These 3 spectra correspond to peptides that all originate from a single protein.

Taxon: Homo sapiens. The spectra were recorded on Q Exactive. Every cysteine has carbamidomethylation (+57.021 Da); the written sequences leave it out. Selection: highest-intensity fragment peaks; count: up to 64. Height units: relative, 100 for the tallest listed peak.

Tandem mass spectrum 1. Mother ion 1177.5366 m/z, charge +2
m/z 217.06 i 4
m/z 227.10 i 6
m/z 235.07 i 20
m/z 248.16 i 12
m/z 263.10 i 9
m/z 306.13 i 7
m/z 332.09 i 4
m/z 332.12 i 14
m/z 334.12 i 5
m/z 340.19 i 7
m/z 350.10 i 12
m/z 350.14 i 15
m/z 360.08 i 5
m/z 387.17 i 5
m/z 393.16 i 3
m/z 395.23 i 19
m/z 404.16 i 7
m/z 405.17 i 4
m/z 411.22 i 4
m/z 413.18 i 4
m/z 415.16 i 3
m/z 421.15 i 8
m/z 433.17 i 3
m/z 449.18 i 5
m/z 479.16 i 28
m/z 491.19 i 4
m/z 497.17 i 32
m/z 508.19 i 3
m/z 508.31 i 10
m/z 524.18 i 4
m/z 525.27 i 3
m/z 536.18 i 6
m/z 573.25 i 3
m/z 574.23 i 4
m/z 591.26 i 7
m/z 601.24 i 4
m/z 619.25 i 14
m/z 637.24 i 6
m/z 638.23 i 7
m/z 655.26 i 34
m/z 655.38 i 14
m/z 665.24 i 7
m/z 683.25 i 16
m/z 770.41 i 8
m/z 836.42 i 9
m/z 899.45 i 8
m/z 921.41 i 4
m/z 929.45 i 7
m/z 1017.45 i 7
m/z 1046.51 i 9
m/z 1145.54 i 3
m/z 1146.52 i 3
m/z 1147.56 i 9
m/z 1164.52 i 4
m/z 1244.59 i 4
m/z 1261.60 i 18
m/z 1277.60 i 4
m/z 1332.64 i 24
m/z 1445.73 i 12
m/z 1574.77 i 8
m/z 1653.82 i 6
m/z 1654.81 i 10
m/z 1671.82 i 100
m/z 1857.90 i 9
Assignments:
y2 +TK 248.16
y3 +F 395.23
y4 +L 508.31
y5 +F 655.38
y6 +D 770.41
y7 +E 899.45
y8 +F 1046.51
y9 +T 1147.56
y10 +N 1261.60
y11 +A 1332.64
y12 +L 1445.73
y13 +E 1574.77
y14 +P 1671.82
y14 2+ 836.42
y15 +W 1857.90
y15 2+ 929.45
b2 +FD 263.10
b3 +S 350.14
b4 +M[+15.9949] 497.17
b5 +W 683.25
y10-NH3 1244.59
y14-H2O 1653.82
b3-H2O 332.12
b4-CH4SO 433.17
b4-H2O 479.16
b5-CH4SO 619.25
b5-H2O 665.24
a5 655.26
prec-CH4SO 2+ 1145.54
int(SM[+15.9949]-H2O) 217.06
int(PE) 227.10
int(SM[+15.9949]) 235.07
int(M[+15.9949]W-CO) 306.13
int(DSM[+15.9949]-H2O) 332.09
int(M[+15.9949]W) 334.12
int(PEL) 340.19
int(DSM[+15.9949]) 350.10
int(PELA) 411.22
int(WPE) 413.18
int(SM[+15.9949]W) 421.15
int(PELAN) 525.27
int(DSM[+15.9949]W) 536.18
y14-H2O M+1 1654.81
Suggested sequence: FDSM[+15.9949]WPELANTFEDFLFTK
Est. probability: 99%

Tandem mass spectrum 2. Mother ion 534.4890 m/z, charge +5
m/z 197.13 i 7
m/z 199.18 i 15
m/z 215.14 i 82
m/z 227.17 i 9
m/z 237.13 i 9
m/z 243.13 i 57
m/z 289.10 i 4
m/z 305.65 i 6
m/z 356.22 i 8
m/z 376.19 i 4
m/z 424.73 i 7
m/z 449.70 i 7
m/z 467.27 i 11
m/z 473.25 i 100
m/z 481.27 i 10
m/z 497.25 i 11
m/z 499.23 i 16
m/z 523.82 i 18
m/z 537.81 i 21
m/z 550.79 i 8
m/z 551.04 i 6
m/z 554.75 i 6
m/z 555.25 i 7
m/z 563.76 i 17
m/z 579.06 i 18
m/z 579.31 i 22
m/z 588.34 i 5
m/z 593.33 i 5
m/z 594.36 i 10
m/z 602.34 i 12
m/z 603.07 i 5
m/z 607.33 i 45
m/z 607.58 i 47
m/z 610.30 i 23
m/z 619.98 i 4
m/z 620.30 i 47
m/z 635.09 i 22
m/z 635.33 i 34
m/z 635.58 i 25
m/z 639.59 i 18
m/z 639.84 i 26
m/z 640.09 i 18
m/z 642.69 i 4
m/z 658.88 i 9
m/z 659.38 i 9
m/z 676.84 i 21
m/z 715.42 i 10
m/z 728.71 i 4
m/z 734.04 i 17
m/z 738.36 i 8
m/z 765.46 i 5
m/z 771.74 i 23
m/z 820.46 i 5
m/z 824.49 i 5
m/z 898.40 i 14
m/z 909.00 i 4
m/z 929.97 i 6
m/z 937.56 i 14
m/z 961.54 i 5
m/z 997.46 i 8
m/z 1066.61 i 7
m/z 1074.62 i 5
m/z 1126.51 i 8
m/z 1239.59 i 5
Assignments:
y3 +NSR 376.19
y4 +P 473.25
y4 2+ 237.13
y5 +H 610.30
y5 2+ 305.65
y6 +Q 738.36
y7 +C 898.40
y7 2+ 449.70
y8 +V 997.46
y8 2+ 499.23
y9 +E 1126.51
y9 2+ 563.76
y10 +L 1239.59
y10 2+ 620.30
y11 2+ +L 676.84
y12 3+ +H 497.25
y16 3+ 619.98
y18 3+ +WR 734.04
y19 3+ +L 771.74
b2 +IE 243.13
b3 +I 356.22
b11 2+ 658.88
b12 2+ +L 715.42
y9-H2O 2+ 554.75
a2 215.14
int(IL-CO) 199.18
int(IL) 227.17
int(CQ) 289.10
y9-H2O 2+ M+1 555.25
b11 2+ M+1 659.38
Suggested sequence: IEILWRPLTGHLLEVCQHPNSR
Est. probability: 99%

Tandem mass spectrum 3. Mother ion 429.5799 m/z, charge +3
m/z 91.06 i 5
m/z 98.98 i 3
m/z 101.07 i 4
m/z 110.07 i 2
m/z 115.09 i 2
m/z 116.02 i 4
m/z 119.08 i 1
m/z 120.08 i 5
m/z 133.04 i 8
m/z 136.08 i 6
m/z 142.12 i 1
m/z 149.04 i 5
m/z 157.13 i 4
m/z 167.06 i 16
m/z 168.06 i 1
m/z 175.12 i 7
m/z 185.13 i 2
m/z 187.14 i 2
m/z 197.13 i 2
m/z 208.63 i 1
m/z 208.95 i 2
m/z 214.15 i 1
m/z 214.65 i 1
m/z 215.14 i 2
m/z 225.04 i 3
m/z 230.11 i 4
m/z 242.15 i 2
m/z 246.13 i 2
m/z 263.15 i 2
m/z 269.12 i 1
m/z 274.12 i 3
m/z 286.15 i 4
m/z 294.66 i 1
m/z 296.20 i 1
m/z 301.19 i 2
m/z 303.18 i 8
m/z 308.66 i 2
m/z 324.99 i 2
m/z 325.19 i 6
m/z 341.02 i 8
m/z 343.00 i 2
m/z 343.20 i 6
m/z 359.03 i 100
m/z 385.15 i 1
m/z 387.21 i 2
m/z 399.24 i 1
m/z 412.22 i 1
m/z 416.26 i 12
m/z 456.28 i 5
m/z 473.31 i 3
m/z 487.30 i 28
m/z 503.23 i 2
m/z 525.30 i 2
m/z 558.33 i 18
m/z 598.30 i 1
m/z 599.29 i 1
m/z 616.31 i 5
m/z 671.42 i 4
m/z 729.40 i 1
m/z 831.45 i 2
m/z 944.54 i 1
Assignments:
y1 +R 175.12
y2 +Q 303.18
y3 +I 416.26
y3 2+ 208.63
y4 +A 487.30
y5 +A 558.33
y6 +L 671.42
y7 +C 831.45
y8 +L 944.54
b2 +IT 215.14
b3 +Q 343.20
b4 +L 456.28
b5 +C 616.31
b6 +L 729.40
y2-NH3 286.15
y3-NH3 399.24
b2-H2O 197.13
b3-H2O 325.19
b5-H2O 598.30
b5-NH3 599.29
a2 187.14
int(LCL) 387.21
int(TQLC) 503.23
imm(Q) 101.07
imm(C(cam)) 133.04
Suggested sequence: ITQLCLAAIQR
Est. probability: 99%

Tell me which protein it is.
Protein MON2 homolog (MON2, Q7Z3U7).